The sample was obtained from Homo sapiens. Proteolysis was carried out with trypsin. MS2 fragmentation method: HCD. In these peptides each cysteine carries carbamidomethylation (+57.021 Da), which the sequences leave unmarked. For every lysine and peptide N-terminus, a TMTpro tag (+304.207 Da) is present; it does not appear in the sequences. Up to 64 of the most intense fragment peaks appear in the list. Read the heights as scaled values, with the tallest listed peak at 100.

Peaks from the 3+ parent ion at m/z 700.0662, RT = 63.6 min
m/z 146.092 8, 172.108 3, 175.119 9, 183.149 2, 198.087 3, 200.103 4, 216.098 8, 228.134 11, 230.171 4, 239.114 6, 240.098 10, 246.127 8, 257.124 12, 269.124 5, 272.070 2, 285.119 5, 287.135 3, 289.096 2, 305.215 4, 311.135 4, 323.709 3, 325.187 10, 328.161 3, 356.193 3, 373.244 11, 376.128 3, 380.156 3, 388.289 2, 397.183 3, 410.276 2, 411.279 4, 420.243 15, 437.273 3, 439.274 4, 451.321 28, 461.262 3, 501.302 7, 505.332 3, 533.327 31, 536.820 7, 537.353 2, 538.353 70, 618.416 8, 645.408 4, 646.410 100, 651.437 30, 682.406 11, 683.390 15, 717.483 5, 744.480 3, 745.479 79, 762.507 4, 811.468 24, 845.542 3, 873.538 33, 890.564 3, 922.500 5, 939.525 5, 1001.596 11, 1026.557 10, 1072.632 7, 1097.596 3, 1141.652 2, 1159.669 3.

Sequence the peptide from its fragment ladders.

The 3+ precursor at m/z 700.0662 corresponds to a neutral mass of 2097.177 Da.

Series: y; read from: C-terminus; start: water plus a proton (19.018):
y1 451.321: +432.303 = K(+304.21)
y2 538.353: +87.032 = S
y3 651.437: +113.084 = L/I
y4 811.468: +160.031 = C(+57.02)
y5 939.525: +128.057 = Q
y6 1026.557: +87.032 = S
y7 1097.596: +71.039 = A
Last y -> MH+ (whole peptide): 1000.59 = a stretch of undetermined residues

Stepping through the b ions from the N-terminus, beginning from a proton (1.007):
b1 420.243: +419.236 = D with the terminal +304.21
b2 533.327: +113.084 = L/I
b3 646.410: +113.083 = L/I
b4 745.479: +99.069 = V
b5 873.538: +128.059 = Q
b6 1001.596: +128.058 = Q
b7 1072.632: +71.036 = A
b8 1159.669: +87.037 = S

Assigned peptide DLLVQQASQCLSK, theoretical mass 2097.175 Da. The steps do not tell L from I, so the letters chosen there are not shown by the ladders.

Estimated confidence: 99%
Ion assignments: internal QA-CO at 172.108 | internal SQ-H2O at 198.087 | internal QA at 200.103 | internal SQ at 216.098 | internal VQ at 228.134 | internal QQ at 257.124 | internal QAS-H2O at 269.124 | internal QAS at 287.135 | internal QC at 289.096 | cleaved tag at 305.215 | internal QQA at 328.161 | internal VQQ at 356.193 | internal SQC at 376.128 | b1+ at 420.243 | y1+ at 451.321 | y5-H2O++ at 461.262 | a2+ at 505.332 | b2+ at 533.327 | y2+ at 538.353 | a3+ at 618.416 | b3+ at 646.410 | y3+ at 651.437 | a4+ at 717.483 | b4+ at 745.479 | y4+ at 811.468 | a5+ at 845.542 | b5+ at 873.538 | y5-NH3+ at 922.500 | y5+ at 939.525 | b6+ at 1001.596 | y6+ at 1026.557 | b7+ at 1072.632 | y7+ at 1097.596 | b8-H2O+ at 1141.652 | b8+ at 1159.669